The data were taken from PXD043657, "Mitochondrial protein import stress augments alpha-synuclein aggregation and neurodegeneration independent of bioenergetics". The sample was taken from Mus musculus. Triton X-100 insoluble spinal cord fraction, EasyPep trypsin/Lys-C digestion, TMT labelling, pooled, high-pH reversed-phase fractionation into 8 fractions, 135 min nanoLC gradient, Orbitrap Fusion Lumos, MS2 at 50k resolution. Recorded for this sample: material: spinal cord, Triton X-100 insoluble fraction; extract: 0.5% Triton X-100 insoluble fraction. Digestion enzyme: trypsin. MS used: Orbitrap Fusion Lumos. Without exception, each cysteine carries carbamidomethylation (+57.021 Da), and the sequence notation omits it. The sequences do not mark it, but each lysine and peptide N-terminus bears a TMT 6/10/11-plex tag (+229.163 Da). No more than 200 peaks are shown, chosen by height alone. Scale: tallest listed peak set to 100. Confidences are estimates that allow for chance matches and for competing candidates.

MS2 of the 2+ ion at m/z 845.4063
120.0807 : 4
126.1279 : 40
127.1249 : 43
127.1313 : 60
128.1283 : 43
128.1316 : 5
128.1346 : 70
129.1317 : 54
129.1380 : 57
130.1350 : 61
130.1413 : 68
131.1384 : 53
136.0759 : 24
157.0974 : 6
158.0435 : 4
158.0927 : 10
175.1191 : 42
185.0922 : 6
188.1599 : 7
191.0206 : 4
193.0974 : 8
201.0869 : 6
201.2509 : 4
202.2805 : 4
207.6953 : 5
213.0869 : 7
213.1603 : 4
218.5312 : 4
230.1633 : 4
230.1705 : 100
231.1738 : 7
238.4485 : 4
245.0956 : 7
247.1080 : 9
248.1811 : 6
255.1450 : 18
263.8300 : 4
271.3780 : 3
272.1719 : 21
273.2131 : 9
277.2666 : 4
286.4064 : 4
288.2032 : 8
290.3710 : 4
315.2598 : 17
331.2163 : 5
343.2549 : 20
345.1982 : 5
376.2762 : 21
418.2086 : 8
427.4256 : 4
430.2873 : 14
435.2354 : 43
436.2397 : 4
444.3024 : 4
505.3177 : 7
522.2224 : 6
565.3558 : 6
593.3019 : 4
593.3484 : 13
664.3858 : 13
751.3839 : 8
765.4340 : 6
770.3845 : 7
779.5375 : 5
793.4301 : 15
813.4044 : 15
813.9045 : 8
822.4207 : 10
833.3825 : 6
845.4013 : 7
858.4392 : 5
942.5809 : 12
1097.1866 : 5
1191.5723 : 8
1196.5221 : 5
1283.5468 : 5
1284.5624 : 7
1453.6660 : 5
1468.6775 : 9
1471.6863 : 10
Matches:
1. LSYAEM(+15.99)AEDYPR [almost certain]
PTMs: oxidation on M6
Formula: C71[13C]4H113N16[15N]O25S
Matched intensity: 78%
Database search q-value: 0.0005
Residues whose order the peaks leave open: M6-D9
Labelled peaks: [(230.1705, "intact tag"), (128.1346, "reporter"), (130.1413, "reporter"), (130.1350, "reporter"), (127.1313, "reporter"), (129.1380, "reporter"), (129.1317, "reporter"), (131.1384, "reporter"), (435.2354, "y3"), (127.1249, "reporter"), (128.1283, "reporter"), (175.1191, "y1"), (126.1279, "reporter"), (136.0759, "immonium Y"), (272.1719, "y2"), (343.2549, "b1"), (255.1450, "y2-NH3"), (315.2598, "a1"), (813.4044, "prec-CH4SO++"), (793.4301, "b5"), (430.2873, "b2"), (664.3858, "b4"), (593.3484, "b3"), (158.0927, "y1-NH3"), (813.9045, "prec-CH4SO++ 13C"), (418.2086, "y3-NH3"), (1191.5723, "b9-CH4SO"), (231.1738, "intact tag 13C"), (845.4013, "prec++"), (565.3558, "a3"), (833.3825, "y7-CH4SO"), (765.4340, "a5"), (1196.5221, "y10-CH4SO"), (1283.5468, "y11-CH4SO"), (128.1316, "reporter"), (436.2397, "y3 13C")]